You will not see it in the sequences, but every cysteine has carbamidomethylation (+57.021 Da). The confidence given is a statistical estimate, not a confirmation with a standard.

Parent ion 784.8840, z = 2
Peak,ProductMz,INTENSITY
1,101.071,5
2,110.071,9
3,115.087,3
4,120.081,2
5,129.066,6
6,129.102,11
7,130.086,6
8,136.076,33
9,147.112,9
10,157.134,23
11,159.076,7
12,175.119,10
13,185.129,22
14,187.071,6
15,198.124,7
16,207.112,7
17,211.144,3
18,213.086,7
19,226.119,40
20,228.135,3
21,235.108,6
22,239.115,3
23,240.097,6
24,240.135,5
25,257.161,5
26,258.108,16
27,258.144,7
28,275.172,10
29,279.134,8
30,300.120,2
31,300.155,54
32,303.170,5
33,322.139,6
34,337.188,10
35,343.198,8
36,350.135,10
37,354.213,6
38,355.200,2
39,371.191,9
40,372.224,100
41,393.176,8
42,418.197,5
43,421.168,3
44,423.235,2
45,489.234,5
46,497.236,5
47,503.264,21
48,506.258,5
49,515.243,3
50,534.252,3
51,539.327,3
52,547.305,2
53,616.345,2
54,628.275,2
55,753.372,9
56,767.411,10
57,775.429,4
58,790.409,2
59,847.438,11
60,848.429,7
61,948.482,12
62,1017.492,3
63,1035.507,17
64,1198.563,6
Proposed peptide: LADAYSTGSSLMPQK (almost certain)
Modifications: none | Calculated mass: 1567.7552 Da | Matched intensity: 77% | Backbone bonds with an ion: 12 of 14 | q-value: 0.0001 | From protein: argininosuccinate lyase (arg-10, Q7S4I8) | Location: 279-293 | Species: Neurospora crassa | Observed mass: 1567.753 Da
Interpreted peaks:
- y1, 147.112
- y2, 275.172
- y3, 372.224
- y4, 503.264
- y5, 616.345
- y7, 790.409
- y8, 847.438
- y9, 948.482
- y10, 1035.507
- y11, 1198.563
- b2, 185.129
- b3, 300.155
- b4, 371.191
- b5, 534.252
- y1-H2O, 129.102
- y1-NH3, 130.086
- y2-H2O, 257.161
- y2-NH3, 258.144
- y3-H2O, 354.213
- y3-NH3, 355.200
- y10-H2O, 1017.492
- a2, 157.134
- a4, 343.198
- a5, 506.258
- internal-TG, 159.076
- internal-AD, 187.071
- internal-PQ-CO, 198.124
- internal-AY-CO, 207.112
- internal-PQ, 226.119
- internal-AY, 235.108
- internal-ADA, 258.108
- internal-AYS, 322.139
- internal-DAY, 350.135
- internal-ADAY, 421.168
- immonium Q, 101.071
- immonium Y, 136.076

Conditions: Sampled organism(s): Neurospora crassa. Peptides were generated by digestion with trypsin. Spectra from Q Exactive.